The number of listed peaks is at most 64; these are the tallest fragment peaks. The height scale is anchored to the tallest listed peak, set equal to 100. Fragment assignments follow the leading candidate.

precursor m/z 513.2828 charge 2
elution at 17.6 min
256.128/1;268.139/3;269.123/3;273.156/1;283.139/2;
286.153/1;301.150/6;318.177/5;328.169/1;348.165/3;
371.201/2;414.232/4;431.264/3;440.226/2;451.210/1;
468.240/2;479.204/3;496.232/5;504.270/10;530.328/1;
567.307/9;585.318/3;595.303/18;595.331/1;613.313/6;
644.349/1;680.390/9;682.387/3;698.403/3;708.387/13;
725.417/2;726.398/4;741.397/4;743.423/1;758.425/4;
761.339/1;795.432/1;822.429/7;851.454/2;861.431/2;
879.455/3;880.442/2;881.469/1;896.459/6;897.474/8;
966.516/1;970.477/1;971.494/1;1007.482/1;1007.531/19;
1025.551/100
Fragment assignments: {"y3": 318.177, "y4": 431.264, "y5": 530.328, "y7": 758.425, "b2": 268.139, "b4": 496.232, "b5": 595.303, "b6": 708.387, "b7": 822.429, "b8": 879.455, "b8 2+": 440.226, "y3-NH3": 301.150, "y4-NH3": 414.232, "y6-NH3": 644.349, "y7-NH3": 741.397, "y7-NH3 2+": 371.201, "b3-NH3": 348.165, "b4-NH3": 479.204, "b8-H2O": 861.431, "a4": 468.240, "a5": 567.307, "a6": 680.390, "a8": 851.454, "prec-H2O 2+": 504.270, "prec": 1025.551, "internal-PMV": 328.169}
Candidate: (-18.01)-ERPMVINGK
P(correct): 0.65

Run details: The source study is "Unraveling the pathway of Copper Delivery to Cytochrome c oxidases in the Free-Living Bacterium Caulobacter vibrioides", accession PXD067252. The specimen is from Caulobacter vibrioides NA1000. Conditions of this sample: strain: NA1000; material: whole cells. Protein digestion was performed with trypsin. MS used: timsTOF Pro.